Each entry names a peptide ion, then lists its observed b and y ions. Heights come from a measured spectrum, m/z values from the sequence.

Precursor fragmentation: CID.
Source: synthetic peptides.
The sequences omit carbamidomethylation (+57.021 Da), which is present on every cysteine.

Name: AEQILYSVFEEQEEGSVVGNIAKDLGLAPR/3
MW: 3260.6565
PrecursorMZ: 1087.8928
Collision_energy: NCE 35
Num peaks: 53
329.146 20 b3
343.209 10 y3
442.230 50 b4
456.293 30 y4
470.782 20 y9++
513.314 10 y5
527.324 20 y10++
555.314 80 b5
584.346 20 y11++
612.857 60 y12++
626.398 50 y6
662.391 30 y13++
718.377 100 b6
741.425 60 y7
755.441 80 y15++
783.952 60 y16++
805.409 50 b7
848.473 60 y17++
869.520 70 y8
904.477 110 b8
912.994 60 y18++
940.557 70 y9
977.024 110 y19++
1041.545 210 y20++
1051.546 100 b9
1053.641 90 y10
1106.066 330 y21++
1167.684 250 y11
1179.600 869 y22++
1180.589 460 b10
1224.706 40 y12
1229.135 310 y23++
1272.651 999 y24++
1309.631 70 b11
1318.640 70 b24++
1323.774 30 y13
1354.182 909 y25++
1375.182 60 b25++
1403.693 70 b26++
1410.724 420 y26++
1422.843 120 y14
1437.690 40 b12
1460.235 60 b27++
1467.266 140 y27++
1495.753 70 b28++
1509.875 70 y15
1531.296 40 y28++
1544.280 30 b29++
1566.732 40 b13
1566.896 90 y16
1595.817 10 y29++
1695.775 30 b14
1752.796 10 b15

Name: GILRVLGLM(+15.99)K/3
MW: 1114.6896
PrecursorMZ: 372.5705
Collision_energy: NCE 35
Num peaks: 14
171.113 110 b2
270.187 20 b5++
289.173 20 y5++
294.148 20 y2
326.729 210 b6++
338.707 30 y6++
355.240 50 b7++
407.232 10 y3
416.757 70 y7++
440.298 20 b4
464.254 210 y4
473.299 999 y8++
539.366 30 b5
577.338 20 y5

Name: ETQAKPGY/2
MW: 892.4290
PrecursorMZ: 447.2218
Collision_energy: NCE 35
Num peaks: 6
182.081 40 y1
239.103 10 y2
336.155 500 y3
430.193 999 b4
464.250 649 y4
535.287 210 y5

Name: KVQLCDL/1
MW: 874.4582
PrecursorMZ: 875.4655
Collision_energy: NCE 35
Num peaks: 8
356.229 70 b3
407.159 100 y3
469.313 210 b4
520.244 50 y4
629.344 280 b5
648.302 140 y5
744.371 999 b6
747.371 80 y6

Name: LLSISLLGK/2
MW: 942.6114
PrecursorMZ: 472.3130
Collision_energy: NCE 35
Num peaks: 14
147.113 20 y1
204.134 20 y2
227.175 310 b2
314.207 40 b3
317.218 20 y3
359.229 20 y7++
415.771 10 y8++
427.292 20 b4
430.302 20 y4
517.334 80 y5
630.419 60 y6
717.451 999 y7
740.492 10 b7
830.535 30 y8

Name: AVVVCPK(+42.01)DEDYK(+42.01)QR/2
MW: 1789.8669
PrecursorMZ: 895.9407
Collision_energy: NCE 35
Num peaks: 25
270.181 40 b3
303.178 20 y2
369.250 60 b4
473.283 80 y3
529.280 130 b5
626.333 10 b6
631.804 260 y9++
636.346 70 y4
711.820 609 y10++
751.373 70 y5
761.354 370 y11++
796.439 50 b7
810.888 230 y12++
880.416 90 y6
911.466 20 b8
995.443 110 y7
1040.508 40 b9
1155.535 40 b10
1165.548 30 y8
1262.601 999 y9
1318.598 60 b11
1422.632 420 y10
1488.704 40 b12
1521.700 50 y11
1616.762 30 b13

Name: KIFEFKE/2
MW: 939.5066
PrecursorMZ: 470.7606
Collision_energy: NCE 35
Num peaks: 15
148.060 152 y1
242.186 220 b2
259.652 34 b4++
276.155 288 y2
350.171 17 y5++
389.255 85 b3
397.234 288 b6++
406.713 152 y6++
423.224 559 y3
518.297 271 b4
552.266 186 y4
665.366 390 b5
699.335 999 y5
793.461 525 b6
812.419 643 y6

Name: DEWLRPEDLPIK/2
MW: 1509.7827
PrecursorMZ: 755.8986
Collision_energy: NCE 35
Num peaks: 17
357.250 140 y3
431.156 20 b3
470.334 609 y4
577.777 50 b9++
585.361 60 y5
626.304 60 b10++
633.864 150 y10++
698.385 270 y11++
700.341 70 b5
797.394 40 b6
811.456 80 y7
926.437 120 b7
967.557 30 y8
1041.464 999 b8
1080.641 10 y9
1154.548 300 b9
1364.684 140 b11

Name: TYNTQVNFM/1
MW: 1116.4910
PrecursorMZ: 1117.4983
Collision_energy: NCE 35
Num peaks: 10
379.161 34 b3
480.209 45 b4
510.238 45 y4
608.267 170 b5
638.297 57 y5
707.336 454 b6
739.344 79 y6
821.379 182 b7
853.387 114 y7
968.447 999 b8

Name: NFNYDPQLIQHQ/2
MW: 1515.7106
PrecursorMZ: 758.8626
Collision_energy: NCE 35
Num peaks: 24
262.119 180 b2
284.135 90 y2
376.162 120 b3
412.194 120 y3
432.240 60 y7++
489.754 20 y8++
525.278 400 y4
539.225 220 b4
571.285 60 y9++
628.307 290 y10++
638.362 150 y5
654.252 480 b5
685.828 110 b11++
701.841 330 y11++
751.305 40 b6
863.473 999 y7
879.363 120 b7
978.500 649 y8
992.447 230 b8
1105.531 220 b9
1141.564 360 y9
1233.590 90 b10
1255.607 500 y10
1370.649 40 b11

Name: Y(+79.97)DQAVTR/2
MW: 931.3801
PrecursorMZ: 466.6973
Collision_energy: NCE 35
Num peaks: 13
175.119 200 y1
276.167 999 y2
287.669 30 y5++
345.182 30 y6++
359.064 130 b2
375.235 320 y3
446.272 539 y4
487.122 180 b3
558.160 260 b4
574.331 190 y5
657.228 679 b5
689.358 60 y6
758.276 120 b6